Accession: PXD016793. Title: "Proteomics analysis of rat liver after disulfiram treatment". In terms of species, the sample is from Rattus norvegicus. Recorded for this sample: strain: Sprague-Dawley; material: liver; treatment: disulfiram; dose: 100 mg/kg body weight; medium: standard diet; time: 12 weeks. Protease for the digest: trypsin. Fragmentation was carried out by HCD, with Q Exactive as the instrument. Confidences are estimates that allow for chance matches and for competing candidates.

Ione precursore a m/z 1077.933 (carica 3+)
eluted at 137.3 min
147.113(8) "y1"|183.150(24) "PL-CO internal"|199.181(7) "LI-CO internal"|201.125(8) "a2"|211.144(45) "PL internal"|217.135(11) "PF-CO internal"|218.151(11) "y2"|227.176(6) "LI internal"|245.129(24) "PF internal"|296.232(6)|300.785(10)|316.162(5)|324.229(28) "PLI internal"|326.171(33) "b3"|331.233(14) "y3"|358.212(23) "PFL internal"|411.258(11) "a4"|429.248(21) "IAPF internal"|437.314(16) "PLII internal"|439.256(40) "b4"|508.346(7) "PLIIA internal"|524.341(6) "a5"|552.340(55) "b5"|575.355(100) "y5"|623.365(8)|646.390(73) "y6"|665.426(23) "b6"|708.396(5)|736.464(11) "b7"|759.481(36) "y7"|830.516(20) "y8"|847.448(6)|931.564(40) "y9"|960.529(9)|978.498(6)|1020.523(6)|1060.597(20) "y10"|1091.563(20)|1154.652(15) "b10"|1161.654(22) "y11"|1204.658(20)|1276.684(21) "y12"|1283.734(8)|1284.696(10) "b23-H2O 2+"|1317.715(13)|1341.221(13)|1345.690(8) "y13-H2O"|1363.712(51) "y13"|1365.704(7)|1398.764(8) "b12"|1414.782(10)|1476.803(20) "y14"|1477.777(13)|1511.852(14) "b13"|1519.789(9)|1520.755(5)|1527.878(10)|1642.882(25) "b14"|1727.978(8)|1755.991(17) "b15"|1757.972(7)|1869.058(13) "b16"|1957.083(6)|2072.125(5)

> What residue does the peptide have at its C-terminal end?
K = lysine.

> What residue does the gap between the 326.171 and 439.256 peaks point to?
Gap of 113.085 observed, consistent with residue mass 113.084 for leucine or isoleucine (L/I).

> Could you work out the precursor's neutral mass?
The expression (m/z − 1.00728) × 3 evaluates to 3230.777 Da.

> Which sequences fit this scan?
1) LDPLIIAFDRPFLMIISDTETAIAPFLAK (high, 98%)

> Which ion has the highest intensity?
m/z 575.355 is assigned as y5, that is, the last 5 residues (PFLAK), charge 1+.

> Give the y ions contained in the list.
y1, y2, y3, y5, y6, y7, y8, y9, y10, y11, y12, y13 and y14.

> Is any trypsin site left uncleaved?
Count: 0.

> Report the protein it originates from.
Serine protease inhibitor A3N (Serpina3n, P09006), residues 385 to 413.